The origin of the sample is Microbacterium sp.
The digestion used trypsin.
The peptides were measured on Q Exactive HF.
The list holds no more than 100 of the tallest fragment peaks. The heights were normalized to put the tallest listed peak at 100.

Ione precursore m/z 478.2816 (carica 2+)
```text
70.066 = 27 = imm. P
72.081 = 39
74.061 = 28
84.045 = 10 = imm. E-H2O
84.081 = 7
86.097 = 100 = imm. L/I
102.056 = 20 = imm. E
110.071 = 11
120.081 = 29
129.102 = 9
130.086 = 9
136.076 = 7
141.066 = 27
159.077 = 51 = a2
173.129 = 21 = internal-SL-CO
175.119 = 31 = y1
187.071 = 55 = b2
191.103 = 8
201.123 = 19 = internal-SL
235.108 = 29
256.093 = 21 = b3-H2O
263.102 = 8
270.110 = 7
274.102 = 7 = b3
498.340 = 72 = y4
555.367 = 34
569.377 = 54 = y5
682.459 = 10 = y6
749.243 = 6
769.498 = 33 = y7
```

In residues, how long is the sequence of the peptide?
Residue count: 9.

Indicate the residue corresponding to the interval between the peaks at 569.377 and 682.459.
A difference of 113.082 is observed; it matches leucine or isoleucine (L/I), residue mass 113.084.

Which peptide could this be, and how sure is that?
GESLAPLLR
Est. probability: 99%

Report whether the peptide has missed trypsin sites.
None present.

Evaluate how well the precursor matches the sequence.
Calc. m/z 478.2822, error -1.2 ppm.

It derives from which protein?
Alpha-1,4-glucan:maltose-1-phosphate maltosyltransferase (glgE, A0A4Y4B2D8, Microbacterium maritypicum), residues 589 to 597 (shared; other genes: 1).

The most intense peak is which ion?
At m/z 86.097 the ion is imm. L/I, which denotes the immonium ion of leucine or isoleucine.